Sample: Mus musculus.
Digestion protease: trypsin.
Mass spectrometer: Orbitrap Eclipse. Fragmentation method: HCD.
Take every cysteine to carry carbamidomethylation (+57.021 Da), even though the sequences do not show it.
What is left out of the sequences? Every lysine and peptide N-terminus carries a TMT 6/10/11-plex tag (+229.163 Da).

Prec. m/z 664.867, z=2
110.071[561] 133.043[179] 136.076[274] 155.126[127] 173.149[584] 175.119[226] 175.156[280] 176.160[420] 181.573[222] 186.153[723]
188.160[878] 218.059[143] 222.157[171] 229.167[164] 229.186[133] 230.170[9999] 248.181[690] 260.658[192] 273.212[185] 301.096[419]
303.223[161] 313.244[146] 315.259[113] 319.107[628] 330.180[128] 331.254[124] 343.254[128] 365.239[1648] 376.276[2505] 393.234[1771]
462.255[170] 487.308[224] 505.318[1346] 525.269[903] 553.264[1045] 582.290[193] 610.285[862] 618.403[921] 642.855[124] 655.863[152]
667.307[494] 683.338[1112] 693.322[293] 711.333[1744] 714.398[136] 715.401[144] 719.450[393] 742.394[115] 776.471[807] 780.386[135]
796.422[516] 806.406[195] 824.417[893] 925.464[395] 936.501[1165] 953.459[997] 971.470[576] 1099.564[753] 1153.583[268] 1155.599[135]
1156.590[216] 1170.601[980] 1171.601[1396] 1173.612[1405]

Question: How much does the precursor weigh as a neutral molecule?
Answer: That works out to 1327.719 Da: (m/z − 1.00728) × 2.

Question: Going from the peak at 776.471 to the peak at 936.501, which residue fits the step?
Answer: Peak-to-peak difference 160.030; matches cysteine (C) with carbamidomethylation, residue mass 160.031.

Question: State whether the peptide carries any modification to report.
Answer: None.

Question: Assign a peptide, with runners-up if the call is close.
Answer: YCGTLEK - 99%

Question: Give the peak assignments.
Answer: immonium C(cam) at 133.043 | immonium Y at 136.076 | internal CG at 218.059 | tag ion at 230.170 | internal CGT-H2O at 301.096 | internal CGT at 319.107 | a1 at 365.239 | y1 at 376.276 | b1 at 393.234 | y2-H2O at 487.308 | y2 at 505.318 | a2 at 525.269 | b2 at 553.264 | a3 at 582.290 | b3 at 610.285 | y3 at 618.403 | prec-H2O++ at 655.863 | a4 at 683.338 | b4-H2O at 693.322 | b4 at 711.333 | y4 at 719.450 | y5 at 776.471 | a5 at 796.422 | b5-H2O at 806.406 | b5 at 824.417 | a6 at 925.464 | y6 at 936.501 | b6 at 953.459

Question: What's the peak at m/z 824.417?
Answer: At m/z 824.417: b5, corresponding to the first 5 residues (YCGTL), charge 1+.

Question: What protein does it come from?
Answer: Rho GTPase-activating protein 26 (Arhgap26, Q6ZQ82), residues 141 to 147.

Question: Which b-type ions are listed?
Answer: b1, b2, b3, b4, b5 and b6.